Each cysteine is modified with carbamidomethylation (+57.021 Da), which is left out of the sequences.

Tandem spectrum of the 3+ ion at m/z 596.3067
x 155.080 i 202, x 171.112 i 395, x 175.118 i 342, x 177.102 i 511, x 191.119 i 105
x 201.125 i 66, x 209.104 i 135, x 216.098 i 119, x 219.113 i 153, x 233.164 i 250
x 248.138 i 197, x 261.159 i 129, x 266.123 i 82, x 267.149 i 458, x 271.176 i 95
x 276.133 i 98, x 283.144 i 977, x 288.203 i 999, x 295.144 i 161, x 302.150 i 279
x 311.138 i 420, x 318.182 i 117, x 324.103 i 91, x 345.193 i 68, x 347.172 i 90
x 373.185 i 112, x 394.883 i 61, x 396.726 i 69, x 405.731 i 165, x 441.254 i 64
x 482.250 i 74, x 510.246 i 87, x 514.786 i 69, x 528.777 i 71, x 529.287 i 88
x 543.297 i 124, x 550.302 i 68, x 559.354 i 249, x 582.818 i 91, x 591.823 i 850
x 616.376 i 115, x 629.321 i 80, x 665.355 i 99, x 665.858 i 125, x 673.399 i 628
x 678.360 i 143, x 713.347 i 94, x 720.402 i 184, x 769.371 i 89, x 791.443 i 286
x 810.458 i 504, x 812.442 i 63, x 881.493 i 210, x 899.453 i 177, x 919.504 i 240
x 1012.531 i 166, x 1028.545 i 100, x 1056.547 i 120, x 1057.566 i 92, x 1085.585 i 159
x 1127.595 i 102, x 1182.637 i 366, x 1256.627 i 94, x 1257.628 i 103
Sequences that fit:
1. YFFFPGFAHGTGGLLR 0.98
PTMs: none
Chemical formula: C89H119N21O19
Monoisotopic mass: 1785.8991 Da
Taxon: Cupriavidus metallidurans
Precursor neutral mass: 1785.898 Da
Order not shown by the fragments: Y1-F2, T11-L14
Matched peaks:
155.08,PG internal
175.12,y_1
191.12,FA-CO internal
209.10,AH internal
216.10,GTG internal
219.11,FA internal
266.12,AHG internal
267.15,FF-CO internal
271.18,y_2-NH3
276.13,GFA internal
283.14,a_2
288.20,y_2
295.14,FF internal
302.15,FPG internal
311.14,b_2
373.19,PGFA internal
396.73,y_8-H2O^2
405.73,y_8^2
441.25,y_9^2
510.25,PGFAH internal
514.79,y_10^2
543.30,y_11^2
582.82,y_12-H2O^2
591.82,y_12^2
616.38,y_6
665.36,y_13^2
665.86,y_13^2 M+1
673.40,y_7
810.46,y_8
881.49,y_9
1085.59,y_11
1182.64,y_12
Likely co-fragmented peptide: VAFLVEAHQAGIFDIR [z=3] - b_2 171.11, b_3 318.18, y_4 550.30, y_6 720.40, y_7 791.44, y_8 919.50, y_10 1127.60

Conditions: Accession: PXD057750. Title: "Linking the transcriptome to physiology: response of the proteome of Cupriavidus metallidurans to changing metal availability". Taxonomy: Cupriavidus metallidurans CH34. The sample: medium: Tris-buffered mineral salt medium with sodium gluconate. The protease here was trypsin. How were the spectra acquired? On Orbitrap Exploris 480, using HCD.